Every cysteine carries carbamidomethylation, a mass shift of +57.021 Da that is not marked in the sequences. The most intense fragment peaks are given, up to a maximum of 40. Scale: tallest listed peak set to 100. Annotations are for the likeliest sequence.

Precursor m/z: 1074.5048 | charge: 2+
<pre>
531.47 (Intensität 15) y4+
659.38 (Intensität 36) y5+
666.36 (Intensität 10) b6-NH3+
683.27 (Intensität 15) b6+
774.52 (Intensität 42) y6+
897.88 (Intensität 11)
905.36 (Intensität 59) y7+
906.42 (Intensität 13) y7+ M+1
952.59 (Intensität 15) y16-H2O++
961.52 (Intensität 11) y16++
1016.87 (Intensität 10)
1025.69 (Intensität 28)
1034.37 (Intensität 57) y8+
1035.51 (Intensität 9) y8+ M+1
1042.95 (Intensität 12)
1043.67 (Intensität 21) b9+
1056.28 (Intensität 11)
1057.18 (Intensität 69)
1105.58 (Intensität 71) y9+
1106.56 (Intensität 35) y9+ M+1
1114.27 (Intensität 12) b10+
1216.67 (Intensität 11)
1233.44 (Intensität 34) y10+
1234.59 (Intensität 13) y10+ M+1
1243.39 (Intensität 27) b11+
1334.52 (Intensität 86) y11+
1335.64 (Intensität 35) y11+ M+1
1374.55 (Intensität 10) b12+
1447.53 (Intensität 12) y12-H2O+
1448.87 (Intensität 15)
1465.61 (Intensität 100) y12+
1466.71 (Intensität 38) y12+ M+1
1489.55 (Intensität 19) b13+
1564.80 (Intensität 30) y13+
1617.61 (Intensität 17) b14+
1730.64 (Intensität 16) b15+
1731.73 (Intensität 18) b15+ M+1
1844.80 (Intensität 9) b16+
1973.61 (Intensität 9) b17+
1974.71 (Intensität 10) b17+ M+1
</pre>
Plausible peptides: {"ILDNQVMTQAEMDQLNER": 0.99}
PTMs: none | Chemical formula: C87H146N26O33S2 | Calculated monoisotopic mass: 2146.9987 Da | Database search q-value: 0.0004 | From protein: Thiamine pyrophosphate-dependent dehydrogenase E1 component subunit alpha (FXB42_07610, A0A5D0WQH5) | Position in protein: 263-280 | Species: Acetobacterium wieringae | Precursor neutral mass: 2146.995 Da | Peptide ends: one end was not made by the enzyme | Residues whose order the peaks leave open: D3-Q5

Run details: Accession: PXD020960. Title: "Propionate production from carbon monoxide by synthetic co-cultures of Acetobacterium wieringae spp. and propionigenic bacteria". Organisms in this study: Acetobacterium wieringae and Anaerotignum neopropionicum DSM 3847. Conditions of this sample: strain: Acetobacterium wieringae strain JM + Anaerotignum neopropionicum DSM 3847; material: cell pellet; treatment: carbon monoxide with 20 mM acetate; medium: basal medium with 1 mM formate, 0.1 g/L yeast extract, 20 mM acetate, CO/N2/CO2 (50:30:20) headspace; time: day 15; extract: SDS lysate, in-gel trypsin digest; fraction: gel slice 3. The protease here was trypsin. Peptides were fragmented with CID and the spectra were recorded on LTQ Orbitrap. MS2 resolution: low (0.5 m/z tolerance).